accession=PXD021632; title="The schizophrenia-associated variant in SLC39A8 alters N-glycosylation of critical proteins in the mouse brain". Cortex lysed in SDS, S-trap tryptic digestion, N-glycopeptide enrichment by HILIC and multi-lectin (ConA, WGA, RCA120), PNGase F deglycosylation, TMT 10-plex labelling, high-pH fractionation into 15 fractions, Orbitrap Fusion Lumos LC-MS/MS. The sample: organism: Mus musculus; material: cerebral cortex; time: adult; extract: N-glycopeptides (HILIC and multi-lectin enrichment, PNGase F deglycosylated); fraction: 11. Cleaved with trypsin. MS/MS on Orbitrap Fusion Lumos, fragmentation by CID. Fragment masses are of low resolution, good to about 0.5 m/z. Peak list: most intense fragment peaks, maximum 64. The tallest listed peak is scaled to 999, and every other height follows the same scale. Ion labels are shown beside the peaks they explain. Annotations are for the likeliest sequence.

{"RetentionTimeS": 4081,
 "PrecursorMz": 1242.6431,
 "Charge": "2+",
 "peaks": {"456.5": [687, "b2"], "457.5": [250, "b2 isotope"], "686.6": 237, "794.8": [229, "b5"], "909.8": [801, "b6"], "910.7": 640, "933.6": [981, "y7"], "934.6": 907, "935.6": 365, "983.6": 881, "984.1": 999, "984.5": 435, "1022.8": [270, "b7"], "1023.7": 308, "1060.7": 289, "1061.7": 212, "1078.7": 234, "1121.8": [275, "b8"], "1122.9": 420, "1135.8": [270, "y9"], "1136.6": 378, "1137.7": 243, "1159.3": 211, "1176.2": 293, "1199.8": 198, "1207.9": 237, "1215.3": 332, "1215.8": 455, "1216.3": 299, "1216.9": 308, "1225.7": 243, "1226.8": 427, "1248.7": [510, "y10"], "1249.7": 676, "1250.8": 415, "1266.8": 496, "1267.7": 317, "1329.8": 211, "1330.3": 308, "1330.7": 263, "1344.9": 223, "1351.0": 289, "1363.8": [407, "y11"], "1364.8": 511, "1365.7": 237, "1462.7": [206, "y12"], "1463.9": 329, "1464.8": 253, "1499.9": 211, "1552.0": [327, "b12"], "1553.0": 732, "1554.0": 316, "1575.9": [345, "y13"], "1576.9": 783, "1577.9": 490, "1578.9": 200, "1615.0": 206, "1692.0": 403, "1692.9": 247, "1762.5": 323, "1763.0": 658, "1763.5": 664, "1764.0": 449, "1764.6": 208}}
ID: (+229.16)-LLPQIDIVN(+0.98)ISDSFEMTYR, 80%
Neutral mass: 2483.272 Da